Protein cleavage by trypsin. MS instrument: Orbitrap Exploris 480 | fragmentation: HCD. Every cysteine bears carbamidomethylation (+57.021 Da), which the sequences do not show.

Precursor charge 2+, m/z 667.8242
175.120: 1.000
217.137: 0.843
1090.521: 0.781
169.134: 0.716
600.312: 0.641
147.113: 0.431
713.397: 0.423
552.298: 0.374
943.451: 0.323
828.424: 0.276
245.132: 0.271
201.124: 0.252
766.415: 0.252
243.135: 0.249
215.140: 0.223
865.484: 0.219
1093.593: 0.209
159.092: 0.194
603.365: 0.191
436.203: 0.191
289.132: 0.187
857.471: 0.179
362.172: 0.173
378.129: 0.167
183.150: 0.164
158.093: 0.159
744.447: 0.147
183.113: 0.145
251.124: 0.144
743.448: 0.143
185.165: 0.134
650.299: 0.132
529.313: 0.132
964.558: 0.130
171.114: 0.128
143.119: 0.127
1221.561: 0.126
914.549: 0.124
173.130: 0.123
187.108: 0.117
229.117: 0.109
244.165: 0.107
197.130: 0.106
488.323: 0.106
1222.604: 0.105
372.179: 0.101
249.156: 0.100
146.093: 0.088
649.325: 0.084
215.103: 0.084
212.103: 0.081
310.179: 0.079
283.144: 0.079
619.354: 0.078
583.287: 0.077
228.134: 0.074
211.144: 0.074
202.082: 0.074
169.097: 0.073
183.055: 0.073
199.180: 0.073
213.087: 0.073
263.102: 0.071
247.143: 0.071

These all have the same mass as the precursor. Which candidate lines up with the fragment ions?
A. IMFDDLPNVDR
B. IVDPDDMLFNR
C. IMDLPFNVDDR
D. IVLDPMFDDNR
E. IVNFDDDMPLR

Chosen: A (IMFDDLPNVDR).

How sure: 0.99
Explained peaks: 158.09 (y(1)-NH3); 175.12 (y(1)); 217.14 (a(2)); 245.13 (b(2)); 378.13 (int. FDD); 583.29 (y(5)-NH3); 600.31 (y(5)); 713.40 (y(6)); 828.42 (y(7)); 943.45 (y(8)); 1090.52 (y(9)); 1221.56 (y(10))